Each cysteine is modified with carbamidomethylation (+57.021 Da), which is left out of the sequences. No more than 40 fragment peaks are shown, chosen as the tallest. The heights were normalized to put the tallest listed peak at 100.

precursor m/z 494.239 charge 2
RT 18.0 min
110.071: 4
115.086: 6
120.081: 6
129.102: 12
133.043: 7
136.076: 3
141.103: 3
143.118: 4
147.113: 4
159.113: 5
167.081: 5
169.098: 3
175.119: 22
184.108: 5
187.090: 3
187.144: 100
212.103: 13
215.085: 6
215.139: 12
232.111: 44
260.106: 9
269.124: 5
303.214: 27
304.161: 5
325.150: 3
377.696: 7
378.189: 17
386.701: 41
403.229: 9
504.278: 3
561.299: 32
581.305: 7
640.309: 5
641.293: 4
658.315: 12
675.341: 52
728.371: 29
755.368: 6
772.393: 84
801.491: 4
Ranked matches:
  CVFYDKR (98%)
Chemical formula: C44H66N12O12S | Bonds covered: 4 of 6 | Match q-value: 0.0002 | Measured neutral mass: 986.463 Da
Peak identities:
110.071: 4 "?"
115.086: 6 "?"
120.081: 6 "imm F"
129.102: 12 "?"
133.043: 7 "a(1)"
136.076: 3 "imm Y"
141.103: 3 "?"
143.118: 4 "?"
147.113: 4 "?"
159.113: 5 "?"
167.081: 5 "?"
169.098: 3 "?"
175.119: 22 "y(1)"
184.108: 5 "?"
187.090: 3 "?"
187.144: 100 "?"
212.103: 13 "?"
215.085: 6 "?"
215.139: 12 "?"
232.111: 44 "a(2)"
260.106: 9 "b(2)"
269.124: 5 "?"
303.214: 27 "y(2)"
304.161: 5 "?"
325.150: 3 "?"
377.696: 7 "?"
378.189: 17 "?"
386.701: 41 "?"
403.229: 9 "?"
504.278: 3 "?"
561.299: 32 "?"
581.305: 7 "y(4)"
640.309: 5 "?"
641.293: 4 "?"
658.315: 12 "?"
675.341: 52 "?"
728.371: 29 "y(5)"
755.368: 6 "?"
772.393: 84 "?"
801.491: 4 "?"
Further peaks fit a co-eluting peptide: TLPNGTVER, charge 2, m/z 493.77; its peaks: b(2) 215.139, y(2) 304.161, y(3) 403.229, y(4) 504.278, y(5) 561.299, y(6) 675.341, y(7) 772.393

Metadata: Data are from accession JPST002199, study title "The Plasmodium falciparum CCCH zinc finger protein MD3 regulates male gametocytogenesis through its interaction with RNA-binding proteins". Experimental condition: organism: Plasmodium falciparum. Digestion of the proteins employed trypsin. Fragmented by HCD.